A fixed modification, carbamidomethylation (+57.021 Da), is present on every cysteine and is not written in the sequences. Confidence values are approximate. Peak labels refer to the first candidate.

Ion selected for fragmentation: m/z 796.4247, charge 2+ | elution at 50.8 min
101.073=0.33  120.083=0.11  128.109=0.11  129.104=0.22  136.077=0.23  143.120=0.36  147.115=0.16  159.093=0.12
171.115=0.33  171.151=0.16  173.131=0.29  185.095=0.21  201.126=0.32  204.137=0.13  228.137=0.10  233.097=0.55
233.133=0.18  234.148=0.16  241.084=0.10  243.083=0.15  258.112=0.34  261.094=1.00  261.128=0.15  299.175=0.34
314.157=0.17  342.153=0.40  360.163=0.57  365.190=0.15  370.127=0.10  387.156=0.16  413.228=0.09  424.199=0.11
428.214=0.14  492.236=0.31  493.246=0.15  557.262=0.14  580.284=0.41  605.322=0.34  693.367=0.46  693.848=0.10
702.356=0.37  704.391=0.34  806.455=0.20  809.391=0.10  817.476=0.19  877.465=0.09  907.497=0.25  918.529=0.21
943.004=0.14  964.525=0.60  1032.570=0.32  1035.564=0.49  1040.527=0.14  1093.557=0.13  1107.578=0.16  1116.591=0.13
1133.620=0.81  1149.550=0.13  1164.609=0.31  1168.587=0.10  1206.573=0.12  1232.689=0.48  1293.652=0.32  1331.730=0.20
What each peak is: 261.094 b2; 1133.620 y10; 360.163 b3; 233.097 a2; 1232.689 y11; 342.153 b3-H2O; 605.322 y5; 704.391 y6; 1032.570 y9; 492.236 y4; 129.104 y1-H2O; 918.529 y8; 817.476 y7; 147.115 y1; 243.083 b2-H2O; 1116.591 y10-NH3
Plausible peptides:
1. EMVVTNTIVLTEDK, probability 0.99
Molecular formula: C68H118N16O25S; Monoisotopic mass: 1590.8175 Da; Mass error: +10.9 ppm; Share of listed intensity explained: 38%; Backbone bonds with an ion: 10 of 13; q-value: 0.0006; Protein: Ribose-phosphate pyrophosphokinase (prs, A0A1D2M0D6); Position in protein: 273-286; Protein's organism: Brochothrix thermosphacta; Precursor neutral mass: 1590.835 Da
Probably mixed in: AVQEEAGTILSQMSK [z=2] - 171.115 b2; 234.148 y2; 299.175 b3; 365.190 y3; 557.262 b5; 580.284 y5; 693.367 y6; 806.455 y7; 907.497 y8; 964.525 y9; 1035.564 y10; 1164.609 y11; 1293.652 y12

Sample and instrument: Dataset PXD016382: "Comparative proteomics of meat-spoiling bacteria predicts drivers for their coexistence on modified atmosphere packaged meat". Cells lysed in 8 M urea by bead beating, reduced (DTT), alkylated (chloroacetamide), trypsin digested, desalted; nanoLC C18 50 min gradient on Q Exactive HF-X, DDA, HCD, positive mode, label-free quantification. Sample details: material: bacterial cells; medium: meat simulation medium; time: exponential growth phase. Digestion: trypsin. Mass spectrometer Q Exactive HF-X, fragmentation HCD.